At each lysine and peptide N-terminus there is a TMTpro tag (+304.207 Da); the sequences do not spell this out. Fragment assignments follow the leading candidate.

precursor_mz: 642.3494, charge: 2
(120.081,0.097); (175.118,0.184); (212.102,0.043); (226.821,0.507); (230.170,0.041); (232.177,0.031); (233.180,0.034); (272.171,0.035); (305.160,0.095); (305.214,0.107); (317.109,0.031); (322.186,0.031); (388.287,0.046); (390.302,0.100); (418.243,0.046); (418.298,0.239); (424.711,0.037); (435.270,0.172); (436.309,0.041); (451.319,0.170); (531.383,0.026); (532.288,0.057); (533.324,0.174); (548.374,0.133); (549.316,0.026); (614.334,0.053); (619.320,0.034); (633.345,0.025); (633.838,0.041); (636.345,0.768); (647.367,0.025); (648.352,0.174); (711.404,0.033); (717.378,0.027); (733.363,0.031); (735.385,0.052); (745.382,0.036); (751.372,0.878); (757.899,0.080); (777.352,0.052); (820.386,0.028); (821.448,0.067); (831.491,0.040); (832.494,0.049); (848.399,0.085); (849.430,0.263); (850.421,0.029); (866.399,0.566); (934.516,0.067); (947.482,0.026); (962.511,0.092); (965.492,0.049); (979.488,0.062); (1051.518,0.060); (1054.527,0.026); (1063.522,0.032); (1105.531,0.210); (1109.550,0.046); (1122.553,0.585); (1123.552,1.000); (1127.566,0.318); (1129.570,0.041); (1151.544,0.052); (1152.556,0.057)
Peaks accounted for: 175.12 -> y1; 322.19 -> y2; 435.27 -> y3; 549.32 -> y4; 636.35 -> y5; 751.37 -> y6; 866.40 -> y7; 418.30 -> b1; 533.32 -> b2; 648.35 -> b3; 735.39 -> b4; 849.43 -> b5; 962.51 -> b6; 305.16 -> y2-NH3; 418.24 -> y3-NH3; 532.29 -> y4-NH3; 619.32 -> y5-NH3; 733.36 -> y6-H2O; 717.38 -> b4-H2O; 390.30 -> a1; 934.52 -> a6; 633.35 -> prec-H2O++; 633.84 -> prec-NH3++; 317.11 -> internal DSN; 120.08 -> F immonium; 305.21 -> intact tag
First choice: LN(+0.98)DSNLFR
Match probability: 99%
Mods: deamidation on N2
Molecular formula: C50[13C]7H91N13[15N]2O18
Precursor mass error: +0.0 ppm
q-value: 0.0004

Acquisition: Peptides were produced with trypsin as the protease. Instrument | Orbitrap Fusion Lumos.